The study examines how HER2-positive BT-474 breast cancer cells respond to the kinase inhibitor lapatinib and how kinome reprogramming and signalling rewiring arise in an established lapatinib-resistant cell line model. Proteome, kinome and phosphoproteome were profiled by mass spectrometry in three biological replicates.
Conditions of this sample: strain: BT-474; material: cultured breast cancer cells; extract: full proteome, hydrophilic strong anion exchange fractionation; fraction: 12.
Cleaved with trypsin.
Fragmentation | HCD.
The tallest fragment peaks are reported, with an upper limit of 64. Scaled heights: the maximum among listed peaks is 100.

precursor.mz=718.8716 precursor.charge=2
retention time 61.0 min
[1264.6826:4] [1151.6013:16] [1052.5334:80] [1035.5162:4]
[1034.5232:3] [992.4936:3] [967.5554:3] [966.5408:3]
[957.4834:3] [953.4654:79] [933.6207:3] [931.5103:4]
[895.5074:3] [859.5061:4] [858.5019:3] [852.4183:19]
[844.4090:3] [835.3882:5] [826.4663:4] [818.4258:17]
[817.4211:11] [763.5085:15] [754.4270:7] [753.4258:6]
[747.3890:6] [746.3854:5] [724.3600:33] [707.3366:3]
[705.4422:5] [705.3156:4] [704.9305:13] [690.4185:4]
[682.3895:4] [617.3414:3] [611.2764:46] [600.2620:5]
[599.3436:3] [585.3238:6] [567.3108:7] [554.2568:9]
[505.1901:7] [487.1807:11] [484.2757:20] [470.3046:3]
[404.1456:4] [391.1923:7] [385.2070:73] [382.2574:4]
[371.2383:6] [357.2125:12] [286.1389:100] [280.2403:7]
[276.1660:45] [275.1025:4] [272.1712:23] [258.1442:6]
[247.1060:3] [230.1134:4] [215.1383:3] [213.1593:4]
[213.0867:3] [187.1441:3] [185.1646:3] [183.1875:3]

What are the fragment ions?
y2 (276.1660), y3 (391.1923), y4 (554.2568), y5 (611.2764), y6 (724.3600), y7 (852.4183), y8 (953.4654), y9 (1052.5334), y10 (1151.6013), y11 (1264.6826), b2 (286.1389), b3 (385.2070), b4 (484.2757), b5 (585.3238), b7 (826.4663), y6-17 (707.3366), y7-17 (835.3882), y9-18 (1034.5232), y9-17 (1035.5162), b5-18 (567.3108), a2 (258.1442), a3 (357.2125), int LV-28 (185.1646), int LV (213.1593), int TQ (230.1134)

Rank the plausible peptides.
[+43.0058]-ELVVTQLGYDTR
Conf.: very high
Close rivals: none